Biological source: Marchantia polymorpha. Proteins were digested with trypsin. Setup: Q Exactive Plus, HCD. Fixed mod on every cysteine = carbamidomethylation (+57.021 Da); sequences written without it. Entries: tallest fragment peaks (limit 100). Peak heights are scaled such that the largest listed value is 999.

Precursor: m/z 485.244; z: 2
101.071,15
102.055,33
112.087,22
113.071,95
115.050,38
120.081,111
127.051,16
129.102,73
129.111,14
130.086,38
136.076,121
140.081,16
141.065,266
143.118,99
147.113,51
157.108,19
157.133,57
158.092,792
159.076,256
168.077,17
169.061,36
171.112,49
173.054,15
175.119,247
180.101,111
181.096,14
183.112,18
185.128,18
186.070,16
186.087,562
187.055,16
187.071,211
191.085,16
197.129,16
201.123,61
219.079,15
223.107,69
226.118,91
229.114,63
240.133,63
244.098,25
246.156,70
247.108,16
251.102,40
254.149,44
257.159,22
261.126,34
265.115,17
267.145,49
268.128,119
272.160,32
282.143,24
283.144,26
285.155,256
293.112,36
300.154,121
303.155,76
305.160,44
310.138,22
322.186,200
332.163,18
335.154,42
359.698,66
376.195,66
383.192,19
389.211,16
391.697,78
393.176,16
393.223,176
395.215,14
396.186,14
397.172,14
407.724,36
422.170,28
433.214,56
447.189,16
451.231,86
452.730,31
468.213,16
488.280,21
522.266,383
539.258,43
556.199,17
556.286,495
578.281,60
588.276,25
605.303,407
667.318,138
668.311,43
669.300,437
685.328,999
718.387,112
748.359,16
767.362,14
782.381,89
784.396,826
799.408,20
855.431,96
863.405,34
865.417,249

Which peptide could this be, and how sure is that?
- NAVEYFAR, probability 99%

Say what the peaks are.
m/z 102.055: immonium E
m/z 112.087: immonium R-17
m/z 120.081: immonium F
m/z 136.076: immonium Y
m/z 143.118: int. AV-28
m/z 157.108: y(1)-18
m/z 158.092: a(2)
m/z 168.077: b(2)-18
m/z 169.061: b(2)-17
m/z 171.112: int. AV
m/z 175.119: y(1)
m/z 186.087: b(2)
m/z 246.156: y(2)
m/z 257.159: a(3)
m/z 265.115: int. EY-28
m/z 267.145: b(3)-18
m/z 268.128: b(3)-17
m/z 282.143: int. AVE-18
m/z 285.155: b(3)
m/z 293.112: int. EY
m/z 300.154: int. AVE
m/z 376.195: y(3)-17
m/z 393.223: y(3)
m/z 396.186: b(4)-18
m/z 397.172: b(4)-17
m/z 539.258: y(4)-17
m/z 556.286: y(4)
m/z 667.318: y(5)-18
m/z 685.328: y(5)
m/z 784.396: y(6)
m/z 855.431: y(7)

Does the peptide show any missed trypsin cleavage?
Zero missed sites.